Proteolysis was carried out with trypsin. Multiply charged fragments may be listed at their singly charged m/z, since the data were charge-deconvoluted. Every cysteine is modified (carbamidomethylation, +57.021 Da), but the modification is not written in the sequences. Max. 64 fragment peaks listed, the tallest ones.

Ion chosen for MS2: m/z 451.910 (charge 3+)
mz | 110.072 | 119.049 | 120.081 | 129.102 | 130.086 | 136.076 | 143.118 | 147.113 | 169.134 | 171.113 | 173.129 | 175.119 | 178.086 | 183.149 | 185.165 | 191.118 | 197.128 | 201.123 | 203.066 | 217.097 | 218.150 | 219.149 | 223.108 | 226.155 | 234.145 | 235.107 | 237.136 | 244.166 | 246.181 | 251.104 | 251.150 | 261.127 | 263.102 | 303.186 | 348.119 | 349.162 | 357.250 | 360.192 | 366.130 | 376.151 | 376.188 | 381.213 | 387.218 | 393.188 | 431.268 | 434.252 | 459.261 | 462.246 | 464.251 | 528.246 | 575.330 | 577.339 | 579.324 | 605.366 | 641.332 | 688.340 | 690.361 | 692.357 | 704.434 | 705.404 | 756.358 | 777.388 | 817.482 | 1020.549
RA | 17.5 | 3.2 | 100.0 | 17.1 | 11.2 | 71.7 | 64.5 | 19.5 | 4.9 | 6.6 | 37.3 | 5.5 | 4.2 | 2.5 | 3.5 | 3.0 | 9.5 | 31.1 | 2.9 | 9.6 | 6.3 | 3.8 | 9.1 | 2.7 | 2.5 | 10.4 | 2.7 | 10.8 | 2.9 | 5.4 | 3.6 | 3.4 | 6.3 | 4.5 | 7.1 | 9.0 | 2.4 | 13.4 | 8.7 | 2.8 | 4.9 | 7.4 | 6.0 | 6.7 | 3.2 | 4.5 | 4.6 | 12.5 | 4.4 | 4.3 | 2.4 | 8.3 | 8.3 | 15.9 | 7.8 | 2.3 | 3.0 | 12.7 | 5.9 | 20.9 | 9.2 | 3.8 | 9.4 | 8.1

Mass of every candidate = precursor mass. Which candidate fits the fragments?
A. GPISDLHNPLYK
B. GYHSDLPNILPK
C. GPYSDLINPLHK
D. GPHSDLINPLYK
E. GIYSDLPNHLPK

Candidate E.

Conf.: confident, 99%
Peak identities: y(1) (147.11); y(2) (244.17); y(3) (357.25); y(6) (705.40); y(9) (1020.55); b(2) (171.11); y(1)-H2O (129.10); y(1)-NH3 (130.09); y(2)-H2O (226.16); a(2) (143.12); internal-YSD-H2O (348.12); internal-PNH (349.16); internal-YSD (366.13); internal-LPNH (462.25); imm(H) (110.07); imm(Y) (136.08)